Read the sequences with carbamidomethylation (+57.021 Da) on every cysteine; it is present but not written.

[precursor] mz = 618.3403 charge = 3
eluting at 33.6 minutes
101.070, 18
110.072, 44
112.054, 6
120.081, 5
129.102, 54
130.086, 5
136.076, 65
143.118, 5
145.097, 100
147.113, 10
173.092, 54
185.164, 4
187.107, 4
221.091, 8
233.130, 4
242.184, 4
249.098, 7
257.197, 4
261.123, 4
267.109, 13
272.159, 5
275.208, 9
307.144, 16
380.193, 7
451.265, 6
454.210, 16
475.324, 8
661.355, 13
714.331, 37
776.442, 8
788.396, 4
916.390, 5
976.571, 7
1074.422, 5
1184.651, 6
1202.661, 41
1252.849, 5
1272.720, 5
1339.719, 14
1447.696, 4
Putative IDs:
1) TAVIEHPETVSVDSLKK (confidence 0.99)
Modifications: none
Formula: C81H137N21O28
Calculated monoisotopic mass: 1851.9942 Da
Precursor mass error: +2.6 ppm
Matched intensity: 66%
Protein: P-type Cu(2+) transporter (TPE_0417, S5ZY36)
Precursor neutral mass: 1851.999 Da
Order not fixed by the main ion series: T1-A2, I4-E5, P7-E8, T9-V10, S11-D13, S14-L15
Annotated peaks:
mz,ion
147.113,y_1 +K
275.208,y_2 +K
475.324,y_4 +SL
776.442,y_7 +SVD
976.571,y_9 +TV
1202.661,y_11 +PE
1339.719,y_12 +H
173.092,b_2 +TA
272.159,b_3 +V
129.102,y_1-H2O
130.086,y_1-NH3
257.197,y_2-H2O
1184.651,y_11-H2O
661.355,y_12-H2O++
1447.696,b_14-H2O
145.097,a_2
187.107,int(VS)
242.184,int(LK)
249.098,int(EH-H2O)
267.109,int(EH)
380.193,int(IEH)
110.072,imm H

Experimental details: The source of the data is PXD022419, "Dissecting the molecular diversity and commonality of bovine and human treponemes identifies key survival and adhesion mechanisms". Experimental condition: organism: Treponema pedis; material: cell pellet. The sample was digested using trypsin. Acquired on Q Exactive.